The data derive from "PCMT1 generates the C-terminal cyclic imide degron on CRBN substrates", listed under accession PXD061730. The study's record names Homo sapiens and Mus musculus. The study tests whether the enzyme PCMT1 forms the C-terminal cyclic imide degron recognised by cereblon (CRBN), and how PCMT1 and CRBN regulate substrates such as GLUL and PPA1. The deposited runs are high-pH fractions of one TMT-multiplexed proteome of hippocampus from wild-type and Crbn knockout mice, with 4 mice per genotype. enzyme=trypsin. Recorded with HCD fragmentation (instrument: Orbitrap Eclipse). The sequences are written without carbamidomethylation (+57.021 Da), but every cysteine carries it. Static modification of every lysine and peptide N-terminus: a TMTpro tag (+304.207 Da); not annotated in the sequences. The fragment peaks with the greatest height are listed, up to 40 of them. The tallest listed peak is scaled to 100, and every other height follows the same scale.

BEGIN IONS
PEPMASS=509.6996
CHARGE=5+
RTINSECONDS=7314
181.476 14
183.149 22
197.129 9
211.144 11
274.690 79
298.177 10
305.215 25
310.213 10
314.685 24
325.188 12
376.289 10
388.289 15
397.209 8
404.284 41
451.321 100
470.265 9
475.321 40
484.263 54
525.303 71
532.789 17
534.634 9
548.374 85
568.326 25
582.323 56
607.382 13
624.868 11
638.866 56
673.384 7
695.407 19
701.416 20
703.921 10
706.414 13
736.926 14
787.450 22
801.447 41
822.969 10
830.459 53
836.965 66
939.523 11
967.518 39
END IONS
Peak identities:
451.321,y1 +K
548.374,y2 +P
274.690,y2²⁺
404.284,b1 +V
475.321,b2 +A
701.416,b4 +PE
830.459,b5 +E
967.518,b6 +H
484.263,b6²⁺
532.789,b7²⁺ +P
582.323,b8²⁺ +V
638.866,b9²⁺ +L
695.407,b10²⁺ +L
736.926,b11²⁺ +T[Dehydrated]
801.447,b12²⁺ +E
836.965,b13²⁺ +A
376.289,a1
939.523,a6
183.149,internal PL-CO
197.129,internal PV
211.144,internal PL
310.213,internal PVL
325.188,internal PLN
397.209,internal LT[Dehydrated]EA
305.215,intact tag
Match: VAPEEHPVLLT[Dehydrated]EAPLNPK
Certainty: high, 85%
Lower-ranked matches: anything else - very low, 15%
Chemical formula: C105[13C]14H192N24[15N]4O32
Bond coverage: 14 of 17
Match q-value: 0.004
Order not fixed by the main ion series: P3-E4, P14-N16